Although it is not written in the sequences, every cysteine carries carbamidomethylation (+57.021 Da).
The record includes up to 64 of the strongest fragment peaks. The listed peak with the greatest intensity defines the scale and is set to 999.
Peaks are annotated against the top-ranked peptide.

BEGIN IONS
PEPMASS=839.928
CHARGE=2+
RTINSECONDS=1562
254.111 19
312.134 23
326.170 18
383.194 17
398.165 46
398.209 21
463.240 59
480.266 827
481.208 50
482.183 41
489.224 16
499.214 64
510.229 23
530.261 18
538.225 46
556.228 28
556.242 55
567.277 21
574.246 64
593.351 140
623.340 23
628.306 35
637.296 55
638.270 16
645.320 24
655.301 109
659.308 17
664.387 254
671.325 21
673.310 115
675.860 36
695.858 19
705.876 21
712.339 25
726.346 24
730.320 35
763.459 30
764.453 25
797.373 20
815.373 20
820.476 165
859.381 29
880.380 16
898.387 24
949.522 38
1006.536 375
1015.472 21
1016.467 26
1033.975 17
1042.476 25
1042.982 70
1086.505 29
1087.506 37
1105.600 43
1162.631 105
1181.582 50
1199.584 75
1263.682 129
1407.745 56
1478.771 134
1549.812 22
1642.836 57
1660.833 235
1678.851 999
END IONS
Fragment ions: y4 at 480.266; y5 at 593.351; y6 at 664.387; y7 at 763.459; y8 at 820.476; y9 at 949.522; y10 at 1006.536; y11 at 1105.600; y12 at 1162.631; y13 at 1263.682; y14(2+) at 675.860; y15 at 1407.745; y16 at 1478.771; y17 at 1549.812; b7 at 574.246; b8 at 673.310; b10 at 859.381; b12 at 1015.472; b13 at 1086.505; b14 at 1199.584; y4-17 at 463.240; y13-18(2+) at 623.340; y15-17(2+) at 695.858; b3-18 at 254.111; b5-18 at 398.165; b6-18 at 499.214; b7-18 at 556.242; b8-18 at 655.301; b11-18 at 898.387; b14-18 at 1181.582; a8 at 645.320; parent at 1678.851; b12 isotope at 1016.467; b13 isotope at 1087.506
Match: EAAGSTGVGEGVAIPHAR
How sure: secure
Modifications: none
Explained intensity: 80%
Species: Caulobacter vibrioides
Precursor neutral mass: 1677.841 Da
Stretches of unproven order: P15-R18

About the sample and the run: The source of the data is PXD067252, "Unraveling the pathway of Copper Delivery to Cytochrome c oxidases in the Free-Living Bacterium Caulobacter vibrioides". The biological material was derived from Caulobacter vibrioides NA1000. Conditions of this sample: strain: NA1000; material: whole cells. Digestion of the proteins employed trypsin. The mass spectrometer was timsTOF Pro.